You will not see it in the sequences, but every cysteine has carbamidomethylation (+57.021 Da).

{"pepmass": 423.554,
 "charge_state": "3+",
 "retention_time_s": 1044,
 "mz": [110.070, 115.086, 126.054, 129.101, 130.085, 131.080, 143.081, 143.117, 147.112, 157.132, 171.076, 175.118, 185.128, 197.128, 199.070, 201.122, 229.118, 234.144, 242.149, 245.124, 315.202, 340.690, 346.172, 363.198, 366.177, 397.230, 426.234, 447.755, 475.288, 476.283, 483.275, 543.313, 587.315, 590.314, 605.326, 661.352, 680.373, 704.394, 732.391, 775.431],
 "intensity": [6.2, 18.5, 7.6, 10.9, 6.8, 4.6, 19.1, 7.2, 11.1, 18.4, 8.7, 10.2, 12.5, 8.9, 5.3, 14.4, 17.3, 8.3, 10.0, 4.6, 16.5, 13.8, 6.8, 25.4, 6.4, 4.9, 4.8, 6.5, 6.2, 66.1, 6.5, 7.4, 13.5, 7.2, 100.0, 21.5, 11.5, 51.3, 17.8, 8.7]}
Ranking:
1. ESSATLHVEPAK [near certain, 99%]
Modifications: none
Explained intensity: 22%
Bond coverage: 7 of 11
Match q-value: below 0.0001
Protein's organism: Toxoplasma gondii
Residues whose order the peaks leave open: E1-S3, V8-E9, P10-A11
Peaks accounted for: 315.202 [y3], 201.122 [y2-NH3], 340.690 [y6(2+)], 680.373 [y6], 147.112 [y1], 129.101 [y1-H2O], 543.313 [y5], 130.085 [y1-NH3], 483.275 [y9(2+)], 447.755 [y8(2+)], 366.177 [internal HVE], 110.070 [imm H], 199.070 [b2-H2O], 397.230 [y7(2+)], 426.234 [y4-H2O]
Apparently also in the isolation window: AAVEITSR, charge 2, m/z 423.74; its peaks: 143.081 [b2], 175.118 [y1], 242.149 [b3], 363.198 [y3], 476.283 [y4], 605.326 [y5], 704.394 [y6], 775.431 [y7]

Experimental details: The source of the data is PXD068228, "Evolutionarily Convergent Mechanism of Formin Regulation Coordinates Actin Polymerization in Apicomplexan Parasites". Taxonomy: Toxoplasma gondii ME49. Conditions of this sample: strain: ME49; extract: in-gel tryptic digest. Proteins were cut into peptides with trypsin. MS instrument: Orbitrap Eclipse.